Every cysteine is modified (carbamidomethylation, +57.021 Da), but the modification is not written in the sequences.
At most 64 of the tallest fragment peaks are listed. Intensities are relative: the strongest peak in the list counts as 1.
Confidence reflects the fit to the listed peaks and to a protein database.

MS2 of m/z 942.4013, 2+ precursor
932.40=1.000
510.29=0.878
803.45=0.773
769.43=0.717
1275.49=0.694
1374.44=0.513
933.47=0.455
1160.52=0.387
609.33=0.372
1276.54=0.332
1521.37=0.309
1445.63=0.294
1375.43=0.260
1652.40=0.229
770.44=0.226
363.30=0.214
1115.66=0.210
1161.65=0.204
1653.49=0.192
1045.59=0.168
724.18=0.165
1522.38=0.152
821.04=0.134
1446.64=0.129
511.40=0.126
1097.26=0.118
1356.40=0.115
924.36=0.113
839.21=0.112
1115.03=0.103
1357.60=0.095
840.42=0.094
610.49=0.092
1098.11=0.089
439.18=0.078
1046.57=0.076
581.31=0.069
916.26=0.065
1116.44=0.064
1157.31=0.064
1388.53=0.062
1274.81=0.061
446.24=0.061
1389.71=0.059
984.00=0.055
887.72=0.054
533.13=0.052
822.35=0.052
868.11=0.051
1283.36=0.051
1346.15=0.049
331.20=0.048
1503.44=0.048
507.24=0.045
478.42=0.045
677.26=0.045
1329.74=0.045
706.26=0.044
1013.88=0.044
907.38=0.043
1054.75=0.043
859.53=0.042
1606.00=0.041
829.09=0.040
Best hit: MFCGLDDIYCVFMGR (prob. 99%)
Theoretical neutral mass: 1882.7875 Da; Precursor error: +0.3 ppm; Share of listed intensity explained: 75%; Measured neutral mass: 1882.788 Da; Residues the ladder does not order: M1-F2, L5-D6, C10-V11, M13-R15
Interpreted peaks: 932.40 [y7]; 510.29 [y4]; 803.45 [y13^2+]; 769.43 [y6]; 1275.49 [y10 or b10]; 1374.44 [b11]; 1160.52 [y9]; 609.33 [y5 or b5]; 1521.37 [b12]; 1445.63 [y12]; 1375.43 [b11 M+1]; 770.44 [y6 M+1]; 363.30 [y3]; 1115.66 [b9]; 1161.65 [y9 M+1]; 1045.59 [y8]; 724.18 [b6]; 1522.38 [b12 M+1]; 1446.64 [y12 M+1]; 511.40 [y4 M+1]; 1097.26 [b9-H2O]; 1356.40 [b11-H2O]; 924.36 [a8]; 839.21 [b7]; 1098.11 [b9-H2O M+1]; 439.18 [b3]; 1046.57 [y8 M+1]; 581.31 [a5]; 1388.53 [y11]; 1389.71 [y11 M+1]; 1503.44 [b12-H2O]; 706.26 [b6-H2O]

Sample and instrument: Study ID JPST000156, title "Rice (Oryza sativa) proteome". Source organism: Oryza sativa. Conditions of this sample: material: undifferentiated cultured cells; extract: tryptic digest. enzyme=trypsin. Instrument: LTQ Orbitrap. Fragment m/z values are accurate only to about 0.5.